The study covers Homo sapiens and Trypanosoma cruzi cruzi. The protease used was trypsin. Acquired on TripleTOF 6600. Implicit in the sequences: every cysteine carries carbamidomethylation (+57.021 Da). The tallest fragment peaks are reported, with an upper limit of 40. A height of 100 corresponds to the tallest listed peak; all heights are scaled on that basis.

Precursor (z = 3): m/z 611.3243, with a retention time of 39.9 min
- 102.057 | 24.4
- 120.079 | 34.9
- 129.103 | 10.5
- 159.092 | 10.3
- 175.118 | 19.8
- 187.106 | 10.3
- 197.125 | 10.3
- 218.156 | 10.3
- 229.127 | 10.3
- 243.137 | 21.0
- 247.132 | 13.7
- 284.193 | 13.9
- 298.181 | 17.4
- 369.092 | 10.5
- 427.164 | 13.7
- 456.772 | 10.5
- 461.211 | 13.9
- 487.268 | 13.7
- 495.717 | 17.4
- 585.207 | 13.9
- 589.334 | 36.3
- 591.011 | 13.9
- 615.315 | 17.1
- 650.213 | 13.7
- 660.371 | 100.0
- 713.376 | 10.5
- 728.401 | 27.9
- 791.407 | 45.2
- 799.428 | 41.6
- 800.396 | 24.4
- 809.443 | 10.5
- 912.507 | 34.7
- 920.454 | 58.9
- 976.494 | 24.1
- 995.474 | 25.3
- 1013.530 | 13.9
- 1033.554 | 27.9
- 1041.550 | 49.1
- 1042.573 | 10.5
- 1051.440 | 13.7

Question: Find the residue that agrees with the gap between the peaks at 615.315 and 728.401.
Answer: Between the peaks lies a gap of 113.086, matching leucine or isoleucine (L/I), for which the residue mass is 113.084.

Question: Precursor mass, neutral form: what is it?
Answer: First m/z − 1.00728, then × 3: 1830.951 Da.

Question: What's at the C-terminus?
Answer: That is arginine (R).

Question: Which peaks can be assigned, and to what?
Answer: y1 +R at 175.118, y5 at 589.334, y6 +A at 660.371, y7 +M at 791.407, y8 +E at 920.454, y9 +L at 1033.554, b5 at 615.315, b6 +L at 728.401, b7 +A at 799.428, b8 +L at 912.507, b9 +E at 1041.550, y2-NH3 at 229.127, internal-LE at 243.137

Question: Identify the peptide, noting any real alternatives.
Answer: KTQEQLALEMAELTAR (prob. 99%)